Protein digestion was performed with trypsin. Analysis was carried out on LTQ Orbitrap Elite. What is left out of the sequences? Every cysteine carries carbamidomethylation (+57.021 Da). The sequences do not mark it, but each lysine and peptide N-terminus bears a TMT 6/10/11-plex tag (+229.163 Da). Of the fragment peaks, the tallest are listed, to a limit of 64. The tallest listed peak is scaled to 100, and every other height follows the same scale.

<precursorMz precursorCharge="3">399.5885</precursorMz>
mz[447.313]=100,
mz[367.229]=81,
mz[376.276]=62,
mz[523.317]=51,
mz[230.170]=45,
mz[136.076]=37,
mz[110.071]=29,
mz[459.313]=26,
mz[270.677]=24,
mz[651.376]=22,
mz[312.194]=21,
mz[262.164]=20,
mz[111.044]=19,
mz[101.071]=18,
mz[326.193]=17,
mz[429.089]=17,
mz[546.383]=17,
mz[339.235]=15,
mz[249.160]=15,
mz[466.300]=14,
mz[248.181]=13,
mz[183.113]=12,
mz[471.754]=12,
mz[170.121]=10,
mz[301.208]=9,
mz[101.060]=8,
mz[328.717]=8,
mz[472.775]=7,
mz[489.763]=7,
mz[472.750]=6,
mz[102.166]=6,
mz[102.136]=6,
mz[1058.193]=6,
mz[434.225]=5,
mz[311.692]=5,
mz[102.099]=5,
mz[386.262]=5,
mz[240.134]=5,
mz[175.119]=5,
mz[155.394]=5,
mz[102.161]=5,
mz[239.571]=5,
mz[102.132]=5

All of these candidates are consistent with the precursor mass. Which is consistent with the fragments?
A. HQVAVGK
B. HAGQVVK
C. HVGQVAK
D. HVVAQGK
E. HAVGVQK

HVGQVAK, choice C. Ion matches (b and y): 2 for A, 2 for B, 9 for C, 3 for D and 2 for E.

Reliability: 99%
Matched peaks:
101.071  imm. Q
110.071  imm. H
230.170  whole tag
262.164  b3++
326.193  b4++
339.235  a1+
367.229  b1+
376.276  y1+
447.313  y2+
466.300  b2+
523.317  b3+
546.383  y3+
651.376  b4+